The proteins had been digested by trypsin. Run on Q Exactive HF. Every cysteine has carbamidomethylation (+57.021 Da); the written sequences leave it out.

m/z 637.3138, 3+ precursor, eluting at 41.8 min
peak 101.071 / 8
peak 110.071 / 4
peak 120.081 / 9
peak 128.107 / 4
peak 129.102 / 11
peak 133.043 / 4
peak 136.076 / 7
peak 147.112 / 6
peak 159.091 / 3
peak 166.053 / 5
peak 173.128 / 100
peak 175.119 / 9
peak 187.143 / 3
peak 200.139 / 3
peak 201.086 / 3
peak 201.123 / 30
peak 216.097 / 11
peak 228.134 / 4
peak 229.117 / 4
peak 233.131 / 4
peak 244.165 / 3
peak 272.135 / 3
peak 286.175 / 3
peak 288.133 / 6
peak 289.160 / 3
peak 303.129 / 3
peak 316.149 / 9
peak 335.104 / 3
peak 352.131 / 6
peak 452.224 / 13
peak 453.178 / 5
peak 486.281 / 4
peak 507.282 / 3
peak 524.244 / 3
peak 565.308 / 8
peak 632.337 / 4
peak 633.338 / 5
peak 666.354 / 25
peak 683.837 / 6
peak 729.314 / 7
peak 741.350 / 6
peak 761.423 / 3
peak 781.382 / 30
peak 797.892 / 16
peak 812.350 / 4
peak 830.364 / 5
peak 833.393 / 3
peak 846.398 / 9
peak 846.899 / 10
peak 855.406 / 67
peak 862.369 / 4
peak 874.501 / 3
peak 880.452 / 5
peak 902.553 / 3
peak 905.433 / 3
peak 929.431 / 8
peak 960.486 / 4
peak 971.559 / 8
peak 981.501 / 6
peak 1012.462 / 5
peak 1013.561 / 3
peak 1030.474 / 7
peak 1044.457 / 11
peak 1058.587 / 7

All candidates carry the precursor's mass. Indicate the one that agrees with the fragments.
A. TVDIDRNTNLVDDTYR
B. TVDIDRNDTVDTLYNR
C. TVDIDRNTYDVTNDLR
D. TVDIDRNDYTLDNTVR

B, TVDIDRNDTVDTLYNR. Matched b and y ions by option: 7 for A, 16 for B, 7 for C and 9 for D.

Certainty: 99%
Ion assignments: 136.076 -> Imm-Y; 173.128 -> a2; 175.119 -> y1; 201.123 -> b2; 229.117 -> internal-DI; 272.135 -> y2-NH3; 289.160 -> y2; 316.149 -> b3; 452.224 -> y3; 565.308 -> y4; 666.354 -> y5; 683.837 -> y11 2+; 741.350 -> y12 2+; 781.382 -> y6; 797.892 -> y13 2+; 846.398 -> y14-H2O 2+; 846.899 -> y14-NH3 2+; 855.406 -> y14 2+; 880.452 -> y7; 929.431 -> b8; 981.501 -> y8; 1012.462 -> b9-H2O; 1030.474 -> b9